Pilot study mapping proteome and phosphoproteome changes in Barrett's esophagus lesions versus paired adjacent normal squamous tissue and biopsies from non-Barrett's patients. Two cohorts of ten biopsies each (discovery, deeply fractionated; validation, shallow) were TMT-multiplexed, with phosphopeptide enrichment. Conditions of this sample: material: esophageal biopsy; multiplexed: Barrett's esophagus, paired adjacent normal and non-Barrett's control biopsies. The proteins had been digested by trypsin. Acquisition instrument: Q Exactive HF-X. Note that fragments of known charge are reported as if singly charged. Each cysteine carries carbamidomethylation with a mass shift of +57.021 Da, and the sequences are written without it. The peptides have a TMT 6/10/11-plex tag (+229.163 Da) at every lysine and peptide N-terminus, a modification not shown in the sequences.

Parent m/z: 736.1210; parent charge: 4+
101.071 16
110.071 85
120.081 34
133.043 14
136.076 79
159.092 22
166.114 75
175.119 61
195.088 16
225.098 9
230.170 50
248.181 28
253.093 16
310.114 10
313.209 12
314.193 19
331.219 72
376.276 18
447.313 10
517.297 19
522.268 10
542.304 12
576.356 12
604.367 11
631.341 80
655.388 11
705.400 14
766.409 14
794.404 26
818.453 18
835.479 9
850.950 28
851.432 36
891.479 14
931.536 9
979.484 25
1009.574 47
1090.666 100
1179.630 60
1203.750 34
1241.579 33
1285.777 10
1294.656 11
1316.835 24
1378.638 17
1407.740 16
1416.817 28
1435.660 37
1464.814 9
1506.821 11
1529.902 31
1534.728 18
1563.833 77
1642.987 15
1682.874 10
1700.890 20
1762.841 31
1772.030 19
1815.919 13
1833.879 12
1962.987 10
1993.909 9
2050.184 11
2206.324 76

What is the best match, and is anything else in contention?
TWNYGQFDHGVLDACLYILDRR (99%)

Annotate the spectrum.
{"101.07": "immonium Q", "110.07": "immonium H", "120.08": "immonium F", "133.04": "immonium C(cam)", "136.08": "immonium Y", "159.09": "immonium W", "166.11": "y2 2+", "175.12": "y1", "195.09": "HG internal", "225.10": "DH-CO internal", "230.17": "cleaved tag", "253.09": "DH internal", "310.11": "DHG internal", "313.21": "y2-H2O", "314.19": "y2-NH3", "331.22": "b1", "517.30": "b2", "542.30": "y4-NH3", "631.34": "b3", "655.39": "y5-NH3", "766.41": "a4", "794.40": "b4", "818.45": "y6-NH3", "835.48": "y6", "850.95": "y14 2+", "851.43": "b5", "931.54": "y7-NH3", "979.48": "b6", "1179.63": "y9", "1241.58": "b8", "1294.66": "y10", "1378.64": "b9", "1407.74": "y11", "1435.66": "b10", "1506.82": "y12", "1534.73": "b11", "1563.83": "y13", "1682.87": "y14-H2O", "1700.89": "y14", "1762.84": "b13", "1815.92": "y15", "1833.88": "b14", "1962.99": "y16", "1993.91": "b15"}

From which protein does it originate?
Protein-glutamine gamma-glutamyltransferase K (TGM1, P22735), residues 287 to 308.

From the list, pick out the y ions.
y1, y2, y6, y9, y10, y11, y12, y13, y14, y15 and y16.

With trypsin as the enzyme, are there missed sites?
The enzyme failed to cut after R21, giving a count of 1.

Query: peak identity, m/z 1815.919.
m/z 1815.919 is identified as y15, representing the last 15 residues (DHGVLDACLYILDRR), charge 1+.